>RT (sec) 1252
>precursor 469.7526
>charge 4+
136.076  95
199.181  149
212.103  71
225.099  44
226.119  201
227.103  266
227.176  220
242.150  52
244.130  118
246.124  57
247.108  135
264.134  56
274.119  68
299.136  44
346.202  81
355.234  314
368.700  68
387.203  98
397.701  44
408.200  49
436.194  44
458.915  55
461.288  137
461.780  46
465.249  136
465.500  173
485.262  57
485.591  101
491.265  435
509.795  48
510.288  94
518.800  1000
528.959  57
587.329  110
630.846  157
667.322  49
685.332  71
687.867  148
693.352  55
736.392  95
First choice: QYLPNSHPPTVVRRPN(deam)
Posterior probability: 90%
PTMs: deamidation on N16
Precursor mass error: +3.3 ppm
Matched intensity: 61%
Bonds covered: 7 of 15
Species: Homo sapiens
Neutral mass: 1874.981 Da
Peak assignments:
  387.203 y3
  518.800 y9^2
  346.202 y9^3
  587.329 y10^2
  630.846 y11^2
  687.867 y12^2
  458.915 y12^3
  736.392 y13^2
  491.265 y13^3
  368.700 y13^4
  528.959 y14^3
  509.795 y9-H2O^2
  510.288 y9-NH3^2
  274.119 b2-H2O
  685.332 b6-H2O
  264.134 a2
  465.249 precursor-H2O^4
  465.500 precursor-NH3^4
  212.103 internal-PN
  225.099 internal-SH
  299.136 internal-PNS
  436.194 internal-PNSH
  136.076 Imm-Y

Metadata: Organism(s): Homo sapiens. The study asks whether peptides from dietary cow's milk proteins pass into human breast milk. Breast milk from mothers drinking a cup of bovine milk daily was compared, in blinded assays, with milk from mothers on a strict dairy-free diet, using LC-MS/MS peptide identification alongside Western blot and ELISA. Recorded for this sample: material: breast milk. For these spectra the fragmentation method was HCD.